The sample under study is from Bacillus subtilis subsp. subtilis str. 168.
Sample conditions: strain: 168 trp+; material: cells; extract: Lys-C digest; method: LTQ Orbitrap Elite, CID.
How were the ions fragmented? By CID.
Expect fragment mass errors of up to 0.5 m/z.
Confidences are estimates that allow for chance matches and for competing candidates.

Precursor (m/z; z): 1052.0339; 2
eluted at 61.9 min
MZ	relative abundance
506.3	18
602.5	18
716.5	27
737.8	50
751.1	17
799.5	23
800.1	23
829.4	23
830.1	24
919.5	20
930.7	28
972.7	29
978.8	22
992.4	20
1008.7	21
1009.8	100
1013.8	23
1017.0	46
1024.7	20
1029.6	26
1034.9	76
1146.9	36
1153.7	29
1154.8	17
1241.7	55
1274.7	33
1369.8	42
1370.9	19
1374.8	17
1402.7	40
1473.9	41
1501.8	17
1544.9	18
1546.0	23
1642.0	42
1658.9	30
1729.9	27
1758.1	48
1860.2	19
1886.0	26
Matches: {"[+57.0215]-VSFDVEQGARGAQAANVQKA": "75%", "something unlisted": "25%"}
Observed mass: 2102.053 Da
Peak identities:
y8	829.4
y13	1241.7
y14	1369.8
y16(2+)	799.5
y18	1860.2
y18(2+)	930.7
b4	506.3
b8	919.5
b10	1146.9
b11(2+)	602.5
b12	1274.7
b13	1402.7
b14	1473.9
b14(2+)	737.8
b15	1544.9
b16	1658.9
b16(2+)	830.1
b17	1758.1
b18	1886.0
b6-H2O	716.5
b9-H2O	972.7
a13	1374.8
a17	1729.9
y14 13C	1370.9